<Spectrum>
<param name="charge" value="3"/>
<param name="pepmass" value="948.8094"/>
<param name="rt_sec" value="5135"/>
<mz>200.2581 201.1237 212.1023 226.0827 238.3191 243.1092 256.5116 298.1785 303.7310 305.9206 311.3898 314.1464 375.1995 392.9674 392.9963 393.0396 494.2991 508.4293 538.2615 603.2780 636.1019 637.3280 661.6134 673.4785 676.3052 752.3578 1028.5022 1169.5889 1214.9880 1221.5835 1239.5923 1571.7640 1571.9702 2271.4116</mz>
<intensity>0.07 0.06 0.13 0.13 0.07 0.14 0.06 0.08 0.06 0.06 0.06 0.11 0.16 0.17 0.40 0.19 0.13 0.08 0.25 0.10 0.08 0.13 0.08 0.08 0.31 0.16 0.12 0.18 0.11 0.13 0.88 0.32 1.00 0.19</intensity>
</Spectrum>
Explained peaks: 375.1995 is y3 +NNK, 538.2615 is y4 +Y, 637.3280 is y5 +V, 752.3578 is y6 +D, 1028.5022 is y8 +YL, 1239.5923 is y10 +PN, 243.1092 is b2 +NQ, 314.1464 is b3 +A, 676.3052 is b6 +TNF, 1221.5835 is y10-18, 226.0827 is b2-17, 1169.5889 is b11-18, 201.1237 is int(SL), 212.1023 is int(PN), 298.1785 is int(PSL), 603.2780 is int(PNYLD)
Hits:
1. NQATNFPSLITIFSAPNYLDVYNNK, probable
Elemental formula: C130H194N32O40
Error: -2.3 ppm
Matched intensity: 49%
Source protein: Serine/threonine-protein phosphatase (A0A3Q0KL25)
Neutral mass: 2843.406 Da

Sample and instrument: Sample origin: Schistosoma mansoni. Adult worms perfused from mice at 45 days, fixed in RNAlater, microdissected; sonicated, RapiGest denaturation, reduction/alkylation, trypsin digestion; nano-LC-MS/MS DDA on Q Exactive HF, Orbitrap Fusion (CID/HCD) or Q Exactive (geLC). Digest: trypsin.